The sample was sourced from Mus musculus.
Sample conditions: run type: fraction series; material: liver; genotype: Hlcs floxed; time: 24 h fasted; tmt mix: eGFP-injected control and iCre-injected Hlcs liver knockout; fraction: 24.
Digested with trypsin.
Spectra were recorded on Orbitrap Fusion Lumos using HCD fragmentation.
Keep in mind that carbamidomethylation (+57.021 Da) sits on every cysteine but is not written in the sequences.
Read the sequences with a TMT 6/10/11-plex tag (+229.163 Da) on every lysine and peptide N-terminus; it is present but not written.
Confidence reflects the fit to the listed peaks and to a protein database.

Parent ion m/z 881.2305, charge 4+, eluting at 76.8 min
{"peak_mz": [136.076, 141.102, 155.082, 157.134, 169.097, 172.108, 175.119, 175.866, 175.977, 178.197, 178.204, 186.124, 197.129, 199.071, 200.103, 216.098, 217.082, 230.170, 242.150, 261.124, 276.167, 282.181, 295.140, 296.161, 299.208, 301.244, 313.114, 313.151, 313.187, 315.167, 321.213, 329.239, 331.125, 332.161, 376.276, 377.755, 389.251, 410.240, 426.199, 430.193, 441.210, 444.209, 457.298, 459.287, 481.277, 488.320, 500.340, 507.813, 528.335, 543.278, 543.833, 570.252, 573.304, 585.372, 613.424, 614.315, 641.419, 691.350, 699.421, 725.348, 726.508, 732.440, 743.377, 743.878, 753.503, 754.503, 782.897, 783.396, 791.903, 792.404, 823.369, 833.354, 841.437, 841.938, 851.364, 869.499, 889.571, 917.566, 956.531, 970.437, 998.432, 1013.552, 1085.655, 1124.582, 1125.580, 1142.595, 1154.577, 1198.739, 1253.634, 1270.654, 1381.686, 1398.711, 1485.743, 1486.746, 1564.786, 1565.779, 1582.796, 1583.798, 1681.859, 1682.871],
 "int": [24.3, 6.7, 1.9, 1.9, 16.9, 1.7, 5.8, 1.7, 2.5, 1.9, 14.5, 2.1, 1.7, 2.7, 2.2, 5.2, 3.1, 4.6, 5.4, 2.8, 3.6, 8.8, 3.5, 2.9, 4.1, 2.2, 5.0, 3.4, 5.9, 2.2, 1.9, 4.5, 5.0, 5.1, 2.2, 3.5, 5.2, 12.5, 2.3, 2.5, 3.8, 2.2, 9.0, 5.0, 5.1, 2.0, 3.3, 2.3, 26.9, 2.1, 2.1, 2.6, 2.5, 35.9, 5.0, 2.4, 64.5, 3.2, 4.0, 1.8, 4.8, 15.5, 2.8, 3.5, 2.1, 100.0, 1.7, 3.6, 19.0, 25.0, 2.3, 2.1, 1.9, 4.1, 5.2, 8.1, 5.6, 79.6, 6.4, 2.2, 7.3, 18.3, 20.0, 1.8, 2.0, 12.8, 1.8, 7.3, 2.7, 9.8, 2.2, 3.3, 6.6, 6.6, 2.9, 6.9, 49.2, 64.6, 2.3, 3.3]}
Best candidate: VQALIYPALQALDTNVPSQQEGSHFPVLTR
ID confidence: high
Alternatives: none close
Formula: C156[13C]4H254N41[15N]O47
Precursor error: +1.4 ppm
Backbone bonds with an ion: 23 of 29
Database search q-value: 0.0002
Source protein: Arylacetamide deacetylase (Aadac, Q99PG0)
Location: 213-242
Organism: Mus musculus
Precursor neutral mass: 3520.893 Da
What each peak is: 136.076 is Imm-Y, 141.102 is PA-28 internal, 169.097 is PA internal, 172.108 is QA-28 internal, 175.119 is y1, 186.124 is y3-18^2, 197.129 is VP internal, 199.071 is DT-18 internal, 200.103 is QA internal, 216.098 is TN internal, 217.082 is DT internal, 230.170 is whole tag, 242.150 is LQ internal, 261.124 is YP internal, 276.167 is y2, 282.181 is PAL internal, 295.140 is PSQ-18 internal, 301.244 is a1, 313.114 is DTN-18 internal, 313.151 is PSQ internal, 313.187 is QAL internal, 315.167 is TNV internal, 329.239 is b1, 331.125 is DTN internal, 332.161 is YPA internal, 389.251 is y3, 410.240 is PALQ internal, 430.193 is DTNV internal, 441.210 is PSQQ internal, 444.209 is LDTN internal, 457.298 is b2, 481.277 is PALQA internal, 488.320 is y4, 500.340 is a3, 528.335 is b3, 570.252 is PSQQE internal, 585.372 is y5, 613.424 is a4, 641.419 is b4, 691.350 is y12-17^2, 726.508 is a5, 732.440 is y6, 743.377 is y13^2, 743.878 is y13^2 13C, 754.503 is b5, 782.897 is y14-18^2, 783.396 is y14-17^2, 791.903 is y14^2, 792.404 is y14^2 13C, 841.437 is y15^2, 869.499 is y7, 889.571 is a6, 917.566 is b6, 956.531 is y8, 1013.552 is y9, 1085.655 is b8, 1124.582 is y10-18, 1125.580 is y10-18 13C, 1142.595 is y10, 1198.739 is b9, 1253.634 is y11-17, 1270.654 is y11, 1381.686 is y12-17, 1398.711 is y12, 1485.743 is y13, 1486.746 is y13 13C, 1564.786 is y14-18, 1565.779 is y14-17, 1582.796 is y14, 1583.798 is y14 13C, 1681.859 is y15, 1682.871 is y15 13C